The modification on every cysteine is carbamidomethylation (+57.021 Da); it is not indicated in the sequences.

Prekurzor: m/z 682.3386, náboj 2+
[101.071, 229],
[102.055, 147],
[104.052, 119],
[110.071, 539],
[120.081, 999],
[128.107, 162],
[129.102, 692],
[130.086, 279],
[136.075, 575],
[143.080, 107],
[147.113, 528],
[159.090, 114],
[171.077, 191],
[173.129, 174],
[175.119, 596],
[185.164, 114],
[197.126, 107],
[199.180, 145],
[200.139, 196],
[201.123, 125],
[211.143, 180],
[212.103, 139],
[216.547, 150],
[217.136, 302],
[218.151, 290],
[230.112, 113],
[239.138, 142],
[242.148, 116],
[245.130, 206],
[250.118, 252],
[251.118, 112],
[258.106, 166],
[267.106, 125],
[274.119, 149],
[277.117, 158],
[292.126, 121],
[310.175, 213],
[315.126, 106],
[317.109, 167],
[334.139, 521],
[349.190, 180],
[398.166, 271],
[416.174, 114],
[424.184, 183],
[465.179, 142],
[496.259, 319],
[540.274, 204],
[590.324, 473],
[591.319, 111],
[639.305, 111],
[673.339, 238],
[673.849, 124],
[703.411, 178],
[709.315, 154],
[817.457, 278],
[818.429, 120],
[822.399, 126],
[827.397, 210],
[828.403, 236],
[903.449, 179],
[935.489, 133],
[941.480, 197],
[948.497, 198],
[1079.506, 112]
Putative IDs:
  (+26)-SGSGTMNLGGSLTR - 80%
Fragment assignments: 175.12 (y1+), 590.32 (y6+), 817.46 (y8+), 398.17 (b5-H2O+), 673.34 (prec-H2O++), 948.50 (y9+), 171.08 (b2+), 703.41 (y7+), 258.11 (b3+), 104.05 (immonium M), 416.17 (b5+), 230.11 (a3+), 143.08 (a2+), 315.13 (b4+)

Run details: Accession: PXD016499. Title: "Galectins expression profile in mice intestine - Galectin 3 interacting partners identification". The material is from Mus musculus. Sample details: strain: C57BL/6; material: jejunum enterocytes. The proteins had been digested by trypsin. Fragmentation mode: HCD.